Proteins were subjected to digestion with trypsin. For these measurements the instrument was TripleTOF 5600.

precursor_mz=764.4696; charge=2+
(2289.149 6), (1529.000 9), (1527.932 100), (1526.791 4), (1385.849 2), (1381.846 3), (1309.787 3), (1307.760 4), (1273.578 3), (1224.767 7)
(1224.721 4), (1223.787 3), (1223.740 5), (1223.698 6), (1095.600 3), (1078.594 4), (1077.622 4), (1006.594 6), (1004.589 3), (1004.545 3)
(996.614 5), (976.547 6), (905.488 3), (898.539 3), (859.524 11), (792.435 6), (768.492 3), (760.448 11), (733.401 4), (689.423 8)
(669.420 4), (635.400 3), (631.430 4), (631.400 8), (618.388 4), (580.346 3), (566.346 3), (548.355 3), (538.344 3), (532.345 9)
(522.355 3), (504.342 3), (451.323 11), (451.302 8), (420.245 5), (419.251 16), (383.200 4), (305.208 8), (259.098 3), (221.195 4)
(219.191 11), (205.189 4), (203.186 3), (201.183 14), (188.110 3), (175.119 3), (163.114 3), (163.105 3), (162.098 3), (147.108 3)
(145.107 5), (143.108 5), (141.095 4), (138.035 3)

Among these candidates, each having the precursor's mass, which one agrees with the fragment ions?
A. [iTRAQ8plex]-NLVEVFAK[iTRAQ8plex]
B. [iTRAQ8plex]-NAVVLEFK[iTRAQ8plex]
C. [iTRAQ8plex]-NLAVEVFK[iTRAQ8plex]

A, which is [iTRAQ8plex]-NLVEVFAK[iTRAQ8plex].

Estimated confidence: near certain, 99%
Peak assignments: y_1 at 451.323, y_2 at 522.355, y_3 at 669.420, y_4 at 768.492, y_6 at 996.614, b_1 at 419.251, b_2 at 532.345, b_3 at 631.400, b_4 at 760.448, b_5 at 859.524, b_6 at 1006.594, b_7 at 1077.622, a_2 at 504.342, precursor at 1527.932